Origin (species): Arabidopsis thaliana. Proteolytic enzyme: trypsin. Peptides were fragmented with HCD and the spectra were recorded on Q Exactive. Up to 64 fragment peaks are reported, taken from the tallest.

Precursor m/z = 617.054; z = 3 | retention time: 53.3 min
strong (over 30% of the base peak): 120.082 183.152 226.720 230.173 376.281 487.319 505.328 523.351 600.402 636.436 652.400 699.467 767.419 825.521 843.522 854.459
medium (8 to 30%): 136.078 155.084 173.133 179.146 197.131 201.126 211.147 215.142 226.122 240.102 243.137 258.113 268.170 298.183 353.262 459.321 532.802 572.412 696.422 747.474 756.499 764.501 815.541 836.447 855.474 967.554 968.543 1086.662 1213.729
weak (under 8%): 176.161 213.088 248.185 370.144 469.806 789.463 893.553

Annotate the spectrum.
y1 +K(tmt): 376.28
y2 +F: 523.35
y3 +I: 636.44
y4 +Q: 764.50
y5 +E: 893.55
b3 +(tmt)-GSL: 487.32
b4 +I: 600.40
b5 +V: 699.47
b6 +G: 756.50
b7 +S: 843.52
b10 +LEQ: 1213.73
y4-NH3: 747.47
b7-H2O: 825.52
a3: 459.32
a4: 572.41
a7: 815.54
int. SL-CO: 173.13
int. SL: 201.13
int. LE-CO: 215.14
int. EQ-H2O: 240.10
int. LE: 243.14
int. EQ: 258.11
F immonium: 120.08
cleaved tag: 230.17

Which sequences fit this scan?
(tmt)-GSLIVGSLEQIFK(tmt) (very high)

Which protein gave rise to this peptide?
Nicotinamide adenine dinucleotide transporter 1, chloroplastic (NDT1, O22261), residues 56 to 68; number of other genes with the same peptide: 1.

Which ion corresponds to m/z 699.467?
At m/z 699.467 the ion is b5, which denotes the first 5 residues (GSLIV), charge 1+.